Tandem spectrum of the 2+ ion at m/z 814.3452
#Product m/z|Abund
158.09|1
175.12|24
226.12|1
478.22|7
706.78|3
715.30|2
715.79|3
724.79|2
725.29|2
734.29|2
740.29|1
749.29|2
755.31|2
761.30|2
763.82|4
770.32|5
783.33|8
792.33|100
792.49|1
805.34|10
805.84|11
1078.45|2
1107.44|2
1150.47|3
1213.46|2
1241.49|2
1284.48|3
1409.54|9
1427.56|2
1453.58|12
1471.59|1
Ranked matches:
#1 TPQASTYSYETSDR with a sodium ion in place of a proton (+21.982 Da); the site is not settled | toss-up, 40%
Annotation: y1-NH3 = 158.09; y1 = 175.12; y4 = 478.22; y12-NH3 2+ = 706.78; y12 2+ = 715.30; y13-NH3 2+ = 755.31; y13 2+ = 763.82; precursor-H2O 2+ = 805.34; precursor-NH3 2+ = 805.84; b10 = 1150.47; y10-NH3 = 1213.46; y11-NH3 = 1284.48; b13 = 1453.58

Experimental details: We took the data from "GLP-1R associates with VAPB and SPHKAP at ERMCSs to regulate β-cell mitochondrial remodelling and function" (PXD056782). The origin of the sample is Rattus norvegicus. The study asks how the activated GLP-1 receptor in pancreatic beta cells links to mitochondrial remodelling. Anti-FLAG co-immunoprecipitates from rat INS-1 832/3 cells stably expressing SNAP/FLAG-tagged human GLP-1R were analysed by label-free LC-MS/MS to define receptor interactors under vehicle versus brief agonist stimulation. Proteins were proteolysed with trypsin. The spectra come from Q Exactive, and fragmentation was by HCD.